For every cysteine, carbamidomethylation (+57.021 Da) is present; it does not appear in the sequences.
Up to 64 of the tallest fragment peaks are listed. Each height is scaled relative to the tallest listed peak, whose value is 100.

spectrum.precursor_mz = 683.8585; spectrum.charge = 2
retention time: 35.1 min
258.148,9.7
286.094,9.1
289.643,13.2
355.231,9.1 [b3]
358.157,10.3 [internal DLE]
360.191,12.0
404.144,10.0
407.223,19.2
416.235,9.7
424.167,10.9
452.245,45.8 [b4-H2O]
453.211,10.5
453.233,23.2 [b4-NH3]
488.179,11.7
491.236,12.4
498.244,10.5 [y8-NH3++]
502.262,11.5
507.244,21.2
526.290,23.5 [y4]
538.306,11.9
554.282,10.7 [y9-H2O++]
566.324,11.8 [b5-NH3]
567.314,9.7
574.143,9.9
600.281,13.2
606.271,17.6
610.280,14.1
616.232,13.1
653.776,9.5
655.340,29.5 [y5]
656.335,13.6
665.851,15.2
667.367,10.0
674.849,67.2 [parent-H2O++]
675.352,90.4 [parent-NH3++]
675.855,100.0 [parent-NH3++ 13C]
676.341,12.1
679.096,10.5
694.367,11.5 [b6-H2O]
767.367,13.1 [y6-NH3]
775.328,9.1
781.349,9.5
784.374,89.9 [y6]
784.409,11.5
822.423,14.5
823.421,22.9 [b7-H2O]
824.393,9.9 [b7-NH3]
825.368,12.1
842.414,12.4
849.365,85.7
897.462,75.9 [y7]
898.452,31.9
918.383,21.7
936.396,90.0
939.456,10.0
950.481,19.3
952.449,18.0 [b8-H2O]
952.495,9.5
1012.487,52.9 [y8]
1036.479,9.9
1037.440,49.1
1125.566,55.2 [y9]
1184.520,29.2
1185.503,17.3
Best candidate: QILDLEEEIHK
ID confidence: 0.99
Modified residues: none; Calculated monoisotopic mass: 1365.7140 Da; Bond coverage: 6 of 10; Residues the ladder does not order: Q1-I2, E8-K11

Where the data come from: Sample conditions: organism: Macaca fascicularis; material: sperm. The digestion used trypsin. Analysis was carried out on timsTOF Pro.